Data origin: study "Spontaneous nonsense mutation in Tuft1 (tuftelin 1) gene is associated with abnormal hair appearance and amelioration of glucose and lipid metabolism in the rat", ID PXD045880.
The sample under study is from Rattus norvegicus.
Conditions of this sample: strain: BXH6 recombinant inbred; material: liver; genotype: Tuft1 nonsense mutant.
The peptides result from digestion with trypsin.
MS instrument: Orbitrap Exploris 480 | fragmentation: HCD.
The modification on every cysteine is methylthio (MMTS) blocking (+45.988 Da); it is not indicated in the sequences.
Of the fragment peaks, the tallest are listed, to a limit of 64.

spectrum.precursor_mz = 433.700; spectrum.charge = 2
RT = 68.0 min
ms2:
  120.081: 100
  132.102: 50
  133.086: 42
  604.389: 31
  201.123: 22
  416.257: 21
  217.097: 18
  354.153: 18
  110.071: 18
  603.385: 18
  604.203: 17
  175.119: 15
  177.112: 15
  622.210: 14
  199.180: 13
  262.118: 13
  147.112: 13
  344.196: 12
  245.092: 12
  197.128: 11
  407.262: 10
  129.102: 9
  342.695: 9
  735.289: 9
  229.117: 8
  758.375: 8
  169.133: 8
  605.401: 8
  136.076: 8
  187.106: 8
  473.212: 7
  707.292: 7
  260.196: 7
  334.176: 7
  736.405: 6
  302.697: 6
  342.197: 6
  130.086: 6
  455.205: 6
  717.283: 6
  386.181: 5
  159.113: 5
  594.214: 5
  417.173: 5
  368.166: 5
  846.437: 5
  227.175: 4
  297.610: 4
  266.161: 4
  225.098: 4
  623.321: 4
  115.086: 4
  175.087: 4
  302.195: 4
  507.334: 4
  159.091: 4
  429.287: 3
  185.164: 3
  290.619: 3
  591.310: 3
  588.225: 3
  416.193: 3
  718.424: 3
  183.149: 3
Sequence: FTHSCLL - 0.85
Mods: only the fixed ones
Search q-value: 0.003
Observed mass: 865.385 Da
Order not fixed by the main ion series: F1-H3
Annotation:
m/z 120.081: F immonium
m/z 132.102: y1
m/z 110.071: H immonium
m/z 604.203: b5-H2O
m/z 622.210: b5
m/z 735.289: b6
m/z 473.212: b4
m/z 455.205: b4-H2O
m/z 717.283: b6-H2O
m/z 386.181: b3
m/z 594.214: a5
m/z 368.166: b3-H2O
m/z 227.175: y2-H2O